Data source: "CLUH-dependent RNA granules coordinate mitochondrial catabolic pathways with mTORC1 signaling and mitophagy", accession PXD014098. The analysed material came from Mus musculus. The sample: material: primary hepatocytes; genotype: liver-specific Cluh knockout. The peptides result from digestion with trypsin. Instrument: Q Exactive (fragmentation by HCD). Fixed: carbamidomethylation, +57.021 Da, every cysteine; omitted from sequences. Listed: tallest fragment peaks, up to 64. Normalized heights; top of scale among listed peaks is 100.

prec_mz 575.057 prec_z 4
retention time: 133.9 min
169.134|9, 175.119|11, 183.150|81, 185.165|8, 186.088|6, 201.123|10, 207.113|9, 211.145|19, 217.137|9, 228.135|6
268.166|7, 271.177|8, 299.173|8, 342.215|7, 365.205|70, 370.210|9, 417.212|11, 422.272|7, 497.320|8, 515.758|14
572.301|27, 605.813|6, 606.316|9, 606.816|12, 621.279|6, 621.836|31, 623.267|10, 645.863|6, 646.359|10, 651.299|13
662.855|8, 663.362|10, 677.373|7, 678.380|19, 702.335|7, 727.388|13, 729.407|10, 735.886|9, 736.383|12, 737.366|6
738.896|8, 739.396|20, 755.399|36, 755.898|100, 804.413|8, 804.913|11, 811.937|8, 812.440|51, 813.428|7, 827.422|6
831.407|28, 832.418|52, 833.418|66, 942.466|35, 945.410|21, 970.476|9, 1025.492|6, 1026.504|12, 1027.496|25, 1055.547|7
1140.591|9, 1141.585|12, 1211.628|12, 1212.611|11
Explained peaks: 175.119 y(1) +R; 729.407 y(6); 365.205 y(6)²⁺; 515.758 y(8)²⁺ +WD; 572.301 y(9)²⁺ +I; 621.836 y(10)²⁺ +V; 678.380 y(11)²⁺ +I; 735.886 y(12)²⁺ +D; 497.320 b(5); 942.466 b(10); 1055.547 b(11) +I; 727.388 b(14)²⁺ +VIW; 228.135 AVG internal; 736.383 y(12)²⁺ isotope
What it could be:
- GRIAVGSDADIVIWDPEATRR (confident, 99%)
Modifications: none | Theoretical neutral mass: 2296.1924 Da | Share of listed intensity explained: 24% | From protein: Dihydropyrimidinase (Dpys, Q9EQF5) | Location: 393-413 | Precursor neutral mass: 2296.199 Da | Order not shown by the fragments: G1-V5, G6-A9, P16-R20